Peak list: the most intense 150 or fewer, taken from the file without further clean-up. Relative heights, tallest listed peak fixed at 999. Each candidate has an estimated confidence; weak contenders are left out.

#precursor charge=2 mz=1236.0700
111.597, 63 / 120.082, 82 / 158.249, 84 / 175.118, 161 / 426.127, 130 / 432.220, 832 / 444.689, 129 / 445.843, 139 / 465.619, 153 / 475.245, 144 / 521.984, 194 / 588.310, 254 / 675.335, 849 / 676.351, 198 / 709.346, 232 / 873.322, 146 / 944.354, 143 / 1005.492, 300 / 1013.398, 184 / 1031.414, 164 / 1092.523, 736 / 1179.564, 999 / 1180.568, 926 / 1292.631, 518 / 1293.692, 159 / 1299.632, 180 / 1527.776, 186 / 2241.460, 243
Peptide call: [+42.0106]-C[+57.0215]LAPSTLC[+57.0215]SFISSSSGVSGVGAER
P(correct): 90%
Modifications: acetylation on the N-terminus, carbamidomethylation on C1 and carbamidomethylation on C8 | Molecular formula: C102H167N29O38S2 | Monoisotopic mass: 2470.1468 Da | Share of listed intensity explained: 66% | Backbone bonds with an ion: 8 of 23 | Source protein: Calcium/calmodulin-dependent protein kinase type 1D (CAMK1D, Q8IU85) | Protein positions: 347-370 | Neutral mass: 2470.125 Da | Order taken from the database: C1-F10, S14-V17, G19-V20, G21-E23
Fragment ions: 175.118 = y1 +R; 432.220 = y4 +GAE; 588.310 = y6 +GV; 675.335 = y7 +S; 1005.492 = y11; 1092.523 = y12 +S; 1179.564 = y13 +S; 1292.631 = y14 +I; 120.082 = imm(F); 1180.568 = y13 M+1

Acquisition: The sample was sourced from Homo sapiens. Fragmentation technique: HCD.